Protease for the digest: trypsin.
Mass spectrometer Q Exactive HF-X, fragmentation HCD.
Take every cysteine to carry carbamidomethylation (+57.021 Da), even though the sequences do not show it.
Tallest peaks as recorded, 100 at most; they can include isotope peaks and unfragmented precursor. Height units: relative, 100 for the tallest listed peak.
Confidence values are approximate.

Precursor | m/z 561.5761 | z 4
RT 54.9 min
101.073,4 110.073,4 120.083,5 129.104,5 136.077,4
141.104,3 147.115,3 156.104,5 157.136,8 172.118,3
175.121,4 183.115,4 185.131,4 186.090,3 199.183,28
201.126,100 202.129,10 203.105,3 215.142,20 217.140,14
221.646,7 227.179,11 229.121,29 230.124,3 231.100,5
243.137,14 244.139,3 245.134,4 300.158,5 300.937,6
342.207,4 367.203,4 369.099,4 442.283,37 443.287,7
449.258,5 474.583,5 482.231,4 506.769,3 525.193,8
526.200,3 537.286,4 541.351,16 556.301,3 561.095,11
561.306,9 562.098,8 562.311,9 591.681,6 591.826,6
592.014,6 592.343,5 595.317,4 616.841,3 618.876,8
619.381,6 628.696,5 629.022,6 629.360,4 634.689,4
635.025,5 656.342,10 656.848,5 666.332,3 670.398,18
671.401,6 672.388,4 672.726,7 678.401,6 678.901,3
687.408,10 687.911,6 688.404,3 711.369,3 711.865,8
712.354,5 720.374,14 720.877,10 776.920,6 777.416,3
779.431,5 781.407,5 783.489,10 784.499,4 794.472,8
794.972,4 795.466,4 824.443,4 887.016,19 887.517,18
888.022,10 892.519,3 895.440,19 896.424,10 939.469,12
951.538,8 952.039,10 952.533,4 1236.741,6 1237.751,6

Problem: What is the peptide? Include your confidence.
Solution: DIIEGQTIHPDKLLEVPLGR (confident, 99%)

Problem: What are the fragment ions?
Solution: 175.121 y1, 442.283 y4, 221.646 y4(2+), 541.351 y5, 670.398 y6, 783.489 y7, 1236.741 y11, 618.876 y11(2+), 687.408 y12(2+), 794.472 y14(2+), 887.016 y16(2+), 591.681 y16(3+), 951.538 y17(2+), 634.689 y17(3+), 672.388 y18(3+), 229.121 b2, 342.207 b3, 678.401 y12-H2O(2+), 201.126 a2, 186.090 internal GQ, 199.183 internal II-CO, 215.142 internal TI, 227.179 internal II, 243.137 internal IE, 300.158 internal IEG, 449.258 internal TIHP, 101.073 immonium Q, 110.073 immonium H, 202.129 a2 M+1, 230.124 b2 M+1, 244.139 internal IE M+1, 443.287 y4 M+1, 592.014 y16(3+) M+1, 592.343 y16(3+) M+2, 619.381 y11(2+) M+1, 635.025 y17(3+) M+1, 671.401 y6 M+1, 672.726 y18(3+) M+1, 678.901 y12-H2O(2+) M+1, 687.911 y12(2+) M+1, 784.499 y7 M+1, 794.972 y14(2+) M+1, 795.466 y14(2+) M+2, 887.517 y16(2+) M+1, 888.022 y16(2+) M+2, 952.039 y17(2+) M+1, 952.533 y17(2+) M+2, 1237.751 y11 M+1

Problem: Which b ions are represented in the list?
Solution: b2 and b3.

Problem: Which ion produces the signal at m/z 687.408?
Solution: m/z 687.408 = y12(2+); the last 12 residues (HPDKLLEVPLGR), charge 2+.